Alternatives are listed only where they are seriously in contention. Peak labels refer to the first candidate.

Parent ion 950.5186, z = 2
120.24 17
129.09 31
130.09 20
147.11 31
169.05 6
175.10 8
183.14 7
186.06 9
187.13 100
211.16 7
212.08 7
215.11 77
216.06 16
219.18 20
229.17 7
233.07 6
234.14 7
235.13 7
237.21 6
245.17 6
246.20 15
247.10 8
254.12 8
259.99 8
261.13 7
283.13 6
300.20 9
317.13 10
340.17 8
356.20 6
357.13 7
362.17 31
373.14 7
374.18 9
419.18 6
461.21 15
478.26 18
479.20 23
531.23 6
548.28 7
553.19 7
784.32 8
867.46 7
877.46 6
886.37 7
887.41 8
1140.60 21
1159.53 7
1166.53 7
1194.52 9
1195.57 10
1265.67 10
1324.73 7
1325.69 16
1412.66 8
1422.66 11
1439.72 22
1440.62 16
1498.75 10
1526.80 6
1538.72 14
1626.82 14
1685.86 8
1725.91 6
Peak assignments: y1 +K at 147.11; y2 +V at 246.20; y3 +Q at 374.18; y5 +SS at 548.28; y8 +PLE at 887.41; y10 +PR at 1140.60; y12 +GQ at 1325.69; y14 +VN at 1538.72; y15 +F at 1685.86; b2 +TL at 215.11; b3 +F at 362.17; b14 at 1526.80; b16²⁺ +QV at 877.46; y1-H2O at 129.09; y2-NH3 at 229.17; y3-H2O at 356.20; y3-NH3 at 357.13; y5-NH3 at 531.23; a2 at 187.13; a11 at 1195.57; a12 at 1324.73; a14 at 1498.75; a15 at 1626.82; a16 at 1725.91; y4 or b4 at 461.21; b13-NH3 or y13-NH3 at 1422.66; y13 or b13 at 1439.72; F immonium at 120.24
Candidates, best first:
1. TLFVNGQPRPLESSQVK - high, 99%
Mods: none
Elemental formula: C84H138N24O26
Mass error: +0.7 ppm
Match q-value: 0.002
From protein: Protein TFG (TFG, Q92734)
Residues: 87-103
Species: Homo sapiens
Measured neutral mass: 1899.023 Da
Specificity: one end was not made by the enzyme
Residues the ladder does not order: T1-L2, V4-N5, G6-Q7, P8-R9, P10-E12

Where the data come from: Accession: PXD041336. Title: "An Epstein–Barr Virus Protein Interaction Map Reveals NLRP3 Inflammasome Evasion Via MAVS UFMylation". organism=Homo sapiens. Experimental condition: strain: P3HR-1 ZHT/RHT (Burkitt lymphoma B cell line, type II EBV); material: cells; genotype: doxycycline-inducible HA-tagged EBV ORF; treatment: lytic induction (4-hydroxytamoxifen 400 nM and sodium butyrate 500 µM) plus doxycycline 5 µg/ml bait induction; time: 24 h lytic induction, 15 h doxycycline; medium: RPMI-1640 with 10% FBS; extract: anti-HA affinity purification, HA peptide elution. The proteins underwent trypsin digestion. MS instrument: Orbitrap Fusion Lumos | fragmentation: HCD. Expect fragment mass errors of up to 0.5 m/z.